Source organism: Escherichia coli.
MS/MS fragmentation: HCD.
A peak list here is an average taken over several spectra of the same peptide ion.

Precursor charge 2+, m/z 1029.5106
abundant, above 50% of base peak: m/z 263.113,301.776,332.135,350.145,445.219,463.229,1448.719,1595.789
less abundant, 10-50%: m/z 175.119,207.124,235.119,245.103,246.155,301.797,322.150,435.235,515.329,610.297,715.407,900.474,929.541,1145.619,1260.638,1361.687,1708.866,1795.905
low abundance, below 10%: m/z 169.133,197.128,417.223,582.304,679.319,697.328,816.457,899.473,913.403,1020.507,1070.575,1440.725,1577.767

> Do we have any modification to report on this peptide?
Yep: formylation on the N-terminus.

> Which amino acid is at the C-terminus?
Residue: arginine (R).

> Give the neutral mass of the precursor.
The calculation (m/z − 1.00728) × 2 returns 2057.007 Da.

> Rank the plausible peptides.
[+27.9949]-PHSLFSTDTDLTAENLLR (confidence 99%)

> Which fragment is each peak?
350.145 (b3); 445.219 (b4-H2O); 1595.789 (y14); 263.113 (b2); 1448.719 (y13); 332.135 (b3-H2O); 463.229 (b4); 610.297 (b5); 235.119 (a2); 1361.687 (y12); 1145.619 (y10); 1795.905 (y16); 929.541 (y8); 1708.866 (y15); 175.119 (y1); 322.150 (a3); 1260.638 (y11); 245.103 (b2-H2O); 515.329 (y4); 435.235 (a4); 715.407 (y6); 913.403 (b8); 697.328 (b6); 816.457 (y7); 582.304 (a5); 679.319 (b6-H2O); 1020.507 (parent-H2O++); 1577.767 (y14-H2O)

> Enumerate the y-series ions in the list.
y1, y4, y6, y7, y8, y10, y11, y12, y13, y14, y15 and y16.

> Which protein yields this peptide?
Diaminopimelate decarboxylase (lysA, P00861), residues 2 to 19.

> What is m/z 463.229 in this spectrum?
Peak m/z 463.229 -> b4: the first 4 residues (PHSL), charge 1+.